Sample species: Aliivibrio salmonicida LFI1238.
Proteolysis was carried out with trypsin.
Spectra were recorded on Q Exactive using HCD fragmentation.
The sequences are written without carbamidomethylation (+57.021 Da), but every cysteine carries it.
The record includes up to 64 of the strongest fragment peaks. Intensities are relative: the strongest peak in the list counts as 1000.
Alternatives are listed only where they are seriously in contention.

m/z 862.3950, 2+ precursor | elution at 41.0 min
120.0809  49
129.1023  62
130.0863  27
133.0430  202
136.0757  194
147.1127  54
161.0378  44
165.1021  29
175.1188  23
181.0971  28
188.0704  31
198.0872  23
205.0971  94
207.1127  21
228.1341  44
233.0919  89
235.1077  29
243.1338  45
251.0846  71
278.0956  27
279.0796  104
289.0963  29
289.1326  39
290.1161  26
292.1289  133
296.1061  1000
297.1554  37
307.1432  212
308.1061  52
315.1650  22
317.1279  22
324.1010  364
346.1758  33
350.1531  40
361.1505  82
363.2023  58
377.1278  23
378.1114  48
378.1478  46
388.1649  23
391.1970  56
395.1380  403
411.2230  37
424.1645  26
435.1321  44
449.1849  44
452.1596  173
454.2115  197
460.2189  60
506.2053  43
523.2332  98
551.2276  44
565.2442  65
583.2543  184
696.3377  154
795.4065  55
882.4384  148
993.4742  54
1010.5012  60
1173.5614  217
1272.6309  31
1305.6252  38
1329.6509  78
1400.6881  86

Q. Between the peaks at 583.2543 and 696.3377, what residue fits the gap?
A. Measured gap 113.0834 versus residue mass 113.0841: a match to leucine or isoleucine (L/I).

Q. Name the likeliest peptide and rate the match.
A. CYAGVYQSVIEFCK, probability 0.99

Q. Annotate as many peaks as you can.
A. Imm-F = 120.0809 | y1-H2O+ = 129.1023 | y1-NH3+ = 130.0863 | a1+ = 133.0430 | Imm-Y = 136.0757 | y1+ = 147.1127 | YA-CO internal = 207.1127 | AGV internal = 228.1341 | YA internal = 235.1077 | IE internal = 243.1338 | y2-H2O+ = 289.1326 | y2-NH3+ = 290.1161 | YQ internal = 292.1289 | a2+ = 296.1061 | QSV-H2O internal = 297.1554 | y2+ = 307.1432 | FC internal = 308.1061 | QSV internal = 315.1650 | b2+ = 324.1010 | b3-H2O+ = 377.1278 | VYQ internal = 391.1970 | b3+ = 395.1380 | a4+ = 424.1645 | b4+ = 452.1596 | y3+ = 454.2115 | a5+ = 523.2332 | b5+ = 551.2276 | y4-H2O+ = 565.2442 | y4+ = 583.2543 | y5+ = 696.3377 | y6+ = 795.4065 | y7+ = 882.4384 | y8-NH3+ = 993.4742 | y8+ = 1010.5012 | y9+ = 1173.5614 | y10+ = 1272.6309 | y11+ = 1329.6509 | y12+ = 1400.6881

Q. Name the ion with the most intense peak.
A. That's a2+ at m/z 296.1061, in other words the first 2 residues (CY), charge 1+, minus CO.

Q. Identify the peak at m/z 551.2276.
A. m/z 551.2276 is b5+: the first 5 residues (CYAGV), charge 1+.